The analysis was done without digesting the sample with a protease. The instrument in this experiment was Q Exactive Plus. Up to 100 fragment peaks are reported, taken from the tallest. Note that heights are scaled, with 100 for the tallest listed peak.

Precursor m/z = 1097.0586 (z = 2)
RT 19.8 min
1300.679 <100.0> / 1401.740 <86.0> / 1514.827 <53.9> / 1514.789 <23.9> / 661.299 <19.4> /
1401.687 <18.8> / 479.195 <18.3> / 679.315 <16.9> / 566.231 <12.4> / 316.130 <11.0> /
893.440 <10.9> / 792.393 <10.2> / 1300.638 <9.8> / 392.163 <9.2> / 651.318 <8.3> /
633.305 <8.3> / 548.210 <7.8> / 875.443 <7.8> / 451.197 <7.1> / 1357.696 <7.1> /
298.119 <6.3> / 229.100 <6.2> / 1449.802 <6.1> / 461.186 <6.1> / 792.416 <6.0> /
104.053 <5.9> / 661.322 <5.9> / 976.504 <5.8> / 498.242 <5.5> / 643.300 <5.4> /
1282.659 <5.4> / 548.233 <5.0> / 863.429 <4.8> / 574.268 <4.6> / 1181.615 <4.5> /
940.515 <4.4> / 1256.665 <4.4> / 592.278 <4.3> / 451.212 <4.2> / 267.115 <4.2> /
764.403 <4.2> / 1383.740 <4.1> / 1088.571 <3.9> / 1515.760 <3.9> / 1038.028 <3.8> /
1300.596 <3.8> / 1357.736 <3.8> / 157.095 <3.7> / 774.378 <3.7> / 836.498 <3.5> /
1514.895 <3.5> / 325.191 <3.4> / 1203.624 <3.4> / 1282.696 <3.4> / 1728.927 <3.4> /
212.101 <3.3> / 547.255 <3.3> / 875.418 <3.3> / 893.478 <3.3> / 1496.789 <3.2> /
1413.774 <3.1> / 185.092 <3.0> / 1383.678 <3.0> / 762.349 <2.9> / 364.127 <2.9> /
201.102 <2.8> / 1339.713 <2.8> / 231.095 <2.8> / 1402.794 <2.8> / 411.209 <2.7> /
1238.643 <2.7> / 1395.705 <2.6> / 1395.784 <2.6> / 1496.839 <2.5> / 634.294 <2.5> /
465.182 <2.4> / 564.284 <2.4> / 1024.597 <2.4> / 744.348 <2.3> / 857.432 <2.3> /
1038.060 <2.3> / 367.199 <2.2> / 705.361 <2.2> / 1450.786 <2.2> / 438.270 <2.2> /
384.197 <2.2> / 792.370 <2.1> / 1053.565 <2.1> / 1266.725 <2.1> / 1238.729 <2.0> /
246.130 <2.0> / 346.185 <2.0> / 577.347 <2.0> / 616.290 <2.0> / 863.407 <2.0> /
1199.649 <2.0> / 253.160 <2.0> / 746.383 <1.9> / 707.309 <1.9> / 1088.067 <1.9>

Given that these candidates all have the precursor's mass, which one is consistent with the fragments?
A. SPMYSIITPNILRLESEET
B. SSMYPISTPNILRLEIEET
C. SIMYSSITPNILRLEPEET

Candidate A.

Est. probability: 0.99
Peak assignments:
  104.053 Imm-M
  157.095 a2
  185.092 b2
  212.101 internal PN
  229.100 internal PM
  231.095 y2-H2O
  298.119 b3-H2O
  316.130 b3
  392.163 internal PMY
  438.270 internal PNIL
  461.186 b4-H2O
  465.182 y4
  479.195 b4
  548.210 b5-H2O
  566.231 b5
  592.278 internal PMYSI
  651.318 a6
  661.299 b6-H2O
  679.315 b6
  705.361 internal PMYSII
  707.309 y6
  764.403 a7
  774.378 b7-H2O
  792.393 b7
  863.407 y7
  875.443 b8-H2O
  893.440 b8
  976.504 y8
  1088.067 precursor-H2O^2
  1088.571 precursor-H2O^2+i
  1203.624 y10
  1282.659 y11-H2O
  1300.679 y11
  1401.740 y12
  1496.789 y13-H2O
  1514.789 y13
  1728.927 b15